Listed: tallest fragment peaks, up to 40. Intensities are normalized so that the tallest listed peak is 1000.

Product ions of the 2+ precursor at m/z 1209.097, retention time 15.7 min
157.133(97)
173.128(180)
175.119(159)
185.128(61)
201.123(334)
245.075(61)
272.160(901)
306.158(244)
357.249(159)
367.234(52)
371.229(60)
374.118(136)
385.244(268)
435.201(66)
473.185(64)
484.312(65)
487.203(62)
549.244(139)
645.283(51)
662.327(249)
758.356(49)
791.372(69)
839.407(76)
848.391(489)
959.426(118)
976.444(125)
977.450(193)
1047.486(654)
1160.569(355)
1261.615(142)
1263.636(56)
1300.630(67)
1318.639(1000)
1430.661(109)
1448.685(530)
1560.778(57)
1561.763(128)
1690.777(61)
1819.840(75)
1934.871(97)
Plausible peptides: {"SLAIVDEELEGTLAQGELNEMR": 0.99}
Formula: C101H169N27O39S
Theoretical neutral mass: 2416.1792 Da
Backbone bonds with an ion: 17 of 21
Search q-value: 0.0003
Neutral mass: 2416.179 Da
Order not fixed by the main ion series: S1-L2, D6-E8, L9-E10
Peak labels:
157.13	int LA-CO
173.13	a2+
175.12	y1+
185.13	int LA
201.12	b2+
245.08	int DE
272.16	b3+
306.16	y2+
357.25	a4+
367.23	b4-H2O+
374.12	int DEE
385.24	b4+
435.20	y3+
473.19	int VDEE
484.31	b5+
487.20	int DEEL
549.24	y4+
662.33	y5+
791.37	y6+
839.41	b8-H2O+
848.39	y7+
959.43	y8-NH3+
976.44	y8+
1047.49	y9+
1160.57	y10+
1261.62	y11+
1300.63	y12-H2O+
1318.64	y12+
1430.66	y13-NH3+
1560.78	y14+

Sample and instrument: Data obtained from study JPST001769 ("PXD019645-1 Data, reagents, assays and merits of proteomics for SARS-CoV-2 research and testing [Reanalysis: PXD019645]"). The digestion used trypsin. MS instrument: Orbitrap Fusion Lumos.